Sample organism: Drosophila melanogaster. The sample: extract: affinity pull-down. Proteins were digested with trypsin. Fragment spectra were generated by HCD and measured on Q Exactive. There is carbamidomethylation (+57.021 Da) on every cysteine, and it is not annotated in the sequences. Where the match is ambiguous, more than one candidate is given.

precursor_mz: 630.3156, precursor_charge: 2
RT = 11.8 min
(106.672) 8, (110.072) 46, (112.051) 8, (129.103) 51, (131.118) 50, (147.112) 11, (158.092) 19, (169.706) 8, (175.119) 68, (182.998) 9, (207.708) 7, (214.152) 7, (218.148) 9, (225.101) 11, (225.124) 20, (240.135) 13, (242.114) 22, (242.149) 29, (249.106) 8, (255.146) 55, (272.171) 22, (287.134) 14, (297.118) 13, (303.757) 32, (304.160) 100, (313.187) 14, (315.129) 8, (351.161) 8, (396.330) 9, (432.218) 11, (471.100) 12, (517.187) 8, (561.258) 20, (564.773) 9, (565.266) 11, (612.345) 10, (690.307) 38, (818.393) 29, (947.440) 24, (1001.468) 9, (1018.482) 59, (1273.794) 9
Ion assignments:
- y2, 304.16
- y1, 175.12
- y8, 1018.48
- y5, 690.31
- b2, 242.15
- y6, 818.39
- y7, 947.44
- b2-NH3, 225.12
- y4, 561.26
- y1-NH3, 158.09
- b3, 313.19
- y2-NH3, 287.13
- y3, 432.22
- y9-NH3^2+, 565.27
- y9-H2O^2+, 564.77
- y8-NH3, 1001.47
- a2, 214.15
Candidates:
#1 LQAEKEEQER - confident
Mods: none
Chemical formula: C51H86N16O21
Monoisotopic mass: 1258.6153 Da
Matched intensity: 52%
Backbone bonds with an ion: 8 of 9
Source protein: Stretchin-Mlck, isoform R (Strn-Mlck, A1ZA73)